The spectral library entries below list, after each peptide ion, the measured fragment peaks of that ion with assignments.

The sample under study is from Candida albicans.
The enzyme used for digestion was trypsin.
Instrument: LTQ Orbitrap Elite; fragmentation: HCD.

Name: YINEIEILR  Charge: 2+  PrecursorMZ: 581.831
101.072 ... 6
102.056 ... 9 (immonium E)
104.054 ... 6
110.072 ... 34
120.082 ... 36
127.087 ... 4
129.103 ... 27
130.066 ... 10
130.087 ... 10
131.082 ... 4
133.044 ... 4
136.077 ... 100 (immonium Y)
141.103 ... 5
143.118 ... 3
147.114 ... 18
155.082 ... 5
159.078 ... 9
159.093 ... 13
169.098 ... 5
169.135 ... 4
171.078 ... 3
173.130 ... 5
175.120 ... 14 (y(1))
183.151 ... 6
184.109 ... 3
187.072 ... 4
197.130 ... 3
201.124 ... 7
211.146 ... 7
212.104 ... 13
215.140 ... 4
216.099 ... 4
226.084 ... 3
226.156 ... 4
232.142 ... 4
233.130 ... 9
244.094 ... 9
244.131 ... 4
244.167 ... 14
249.161 ... 50 (a(2))
260.198 ... 4
261.125 ... 10
277.156 ... 8 (b(2))
288.119 ... 4
304.132 ... 4
325.188 ... 3
362.207 ... 4
401.290 ... 6 (y(3))
472.735 ... 4
486.214 ... 4
509.276 ... 7
530.336 ... 9 (y(4))
574.911 ... 4
633.401 ... 4
643.419 ... 11 (y(5))
693.400 ... 7
728.378 ... 4
772.462 ... 7 (y(6))
790.452 ... 14
861.359 ... 5
869.480 ... 6 (y(7)-NH3)
879.473 ... 3
886.505 ... 42 (y(7))
904.493 ... 4
Estimated confidence: 99%

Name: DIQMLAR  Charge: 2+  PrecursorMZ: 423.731
101.072 ... 16 (immonium Q)
110.072 ... 9
116.071 ... 4
120.082 ... 14
129.103 ... 18
130.087 ... 10
136.076 ... 24
141.103 ... 8
143.119 ... 11
147.114 ... 18
154.098 ... 11
155.082 ... 7
155.119 ... 5
156.103 ... 9
157.134 ... 4 (int(LA-CO))
158.093 ... 7 (y(1)-NH3)
159.093 ... 4
167.082 ... 5
171.114 ... 5
172.108 ... 4
173.129 ... 6
175.120 ... 36 (y(1))
182.093 ... 9
183.114 ... 8
185.129 ... 3 (int(LA))
185.166 ... 7
186.124 ... 4
187.145 ... 4
201.125 ... 100 (a(2))
228.135 ... 9
229.120 ... 7 (b(2))
229.132 ... 4 (y(2)-NH3)
230.151 ... 3
246.159 ... 12 (y(2))
248.162 ... 11
260.108 ... 3 (int(QM))
260.198 ... 4
272.174 ... 6
278.154 ... 3
286.141 ... 4
300.669 ... 13
305.163 ... 4
322.189 ... 8
342.216 ... 4 (y(3)-NH3)
356.164 ... 3
357.179 ... 7 (b(3))
359.242 ... 13 (y(3))
361.247 ... 4
415.240 ... 9
421.258 ... 6
460.291 ... 4
476.277 ... 3
490.283 ... 25 (y(4))
518.274 ... 5
535.302 ... 14
547.314 ... 9
557.297 ... 5
600.332 ... 5
601.318 ... 13 (y(5)-NH3)
618.343 ... 38 (y(5))
628.333 ... 5
646.375 ... 8
648.386 ... 12
719.424 ... 4
Estimated confidence: 99%

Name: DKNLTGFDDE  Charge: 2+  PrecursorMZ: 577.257
102.056 ... 36 (immonium E)
110.072 ... 10
120.082 ... 100 (immonium F)
129.103 ... 100
130.051 ... 28 (y(1)-H2O)
130.066 ... 5
130.087 ... 12
132.081 ... 5
133.044 ... 8
136.077 ... 15
141.103 ... 6
147.113 ... 14
148.061 ... 90 (y(1))
159.077 ... 8 (int(TG))
159.092 ... 6
169.098 ... 8
175.120 ... 8
177.103 ... 33 (int(GF-CO))
185.057 ... 30
185.093 ... 8
186.125 ... 5
200.140 ... 9 (int(NL-CO))
203.067 ... 20 (int(DD-CO))
205.099 ... 23 (int(GF))
208.109 ... 6
209.092 ... 8
213.088 ... 19
218.151 ... 7
226.120 ... 23 (b(2)-H2O)
228.052 ... 9
228.136 ... 17 (int(NL))
231.063 ... 30 (int(DD))
240.135 ... 9
244.131 ... 27 (b(2))
245.078 ... 25 (y(2)-H2O)
260.198 ... 5
263.087 ... 47 (y(2))
294.182 ... 7
306.146 ... 7 (int(TGF))
312.156 ... 12
319.125 ... 22
329.185 ... 8 (int(NLT))
340.163 ... 10 (b(3)-H2O)
341.147 ... 6 (b(3)-NH3)
358.174 ... 20 (b(3))
360.107 ... 7 (y(3)-H2O)
378.124 ... 15
384.226 ... 10
421.174 ... 13 (int(TGFD))
435.153 ... 9 (int(GFDD))
441.211 ... 6
454.233 ... 7 (b(4)-NH3)
459.223 ... 5
471.259 ... 17 (b(4))
536.205 ... 9
554.299 ... 5 (b(5)-H2O)
572.308 ... 7 (b(5))
579.367 ... 25
629.327 ... 8 (b(6))
677.365 ... 7
788.401 ... 7
805.418 ... 5
891.423 ... 6 (b(8))
1006.447 ... 6 (b(9))
Estimated confidence: 99%